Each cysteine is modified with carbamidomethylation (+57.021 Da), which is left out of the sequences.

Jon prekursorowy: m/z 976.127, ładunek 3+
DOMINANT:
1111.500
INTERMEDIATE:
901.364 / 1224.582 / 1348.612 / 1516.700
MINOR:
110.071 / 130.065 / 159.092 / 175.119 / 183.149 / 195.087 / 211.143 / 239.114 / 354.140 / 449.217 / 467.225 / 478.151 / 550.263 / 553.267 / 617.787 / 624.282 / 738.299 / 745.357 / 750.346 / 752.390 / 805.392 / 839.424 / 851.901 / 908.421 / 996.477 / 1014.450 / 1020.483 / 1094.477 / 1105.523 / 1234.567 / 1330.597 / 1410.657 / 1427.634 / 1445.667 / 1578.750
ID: THDLTLASHEENPAWLPLYGSVCCR
Reliability: 0.99
Modifications: only the fixed ones; Calculated monoisotopic mass: 2925.3538 Da; Backbone bonds with an ion: 16 of 24; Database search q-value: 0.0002; Precursor neutral mass: 2925.359 Da
Explained peaks:
m/z 1111.500: y9
m/z 1348.612: b12
m/z 901.364: y7
m/z 1516.700: b14
m/z 1224.582: y10
m/z 1445.667: b13
m/z 738.299: y6
m/z 239.114: b2
m/z 159.092: imm. W
m/z 354.140: b3
m/z 183.149: int(LP-28)
m/z 1410.657: y11
m/z 1014.450: y8
m/z 211.143: int(LP)
m/z 1094.477: y9-17
m/z 1330.597: b12-18
m/z 1234.567: b11
m/z 110.071: imm. H
m/z 752.390: b7
m/z 467.225: b4
m/z 1578.750: y13
m/z 449.217: b4-18
m/z 617.787: b11^2+
m/z 1105.523: b10
m/z 553.267: b10^2+
m/z 478.151: y3-17
m/z 851.901: b15^2+
m/z 750.346: b14-17^2+
m/z 550.263: b5-18
m/z 839.424: b8
m/z 175.119: y1

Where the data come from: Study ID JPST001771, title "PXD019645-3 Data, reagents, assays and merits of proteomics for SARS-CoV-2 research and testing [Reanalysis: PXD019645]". The study provides deep proteomes of cell line models used in SARS-CoV-2 research (Calu-3, Caco-2, ACE2-transfected A549, Vero E6) and follows proteome changes upon SARS-CoV-2 infection of Vero E6 cells. It also builds spectral libraries for DIA and PRM assays of viral proteins. Proteins were proteolysed with trypsin. The experiment used Orbitrap Fusion Lumos as its mass spectrometer.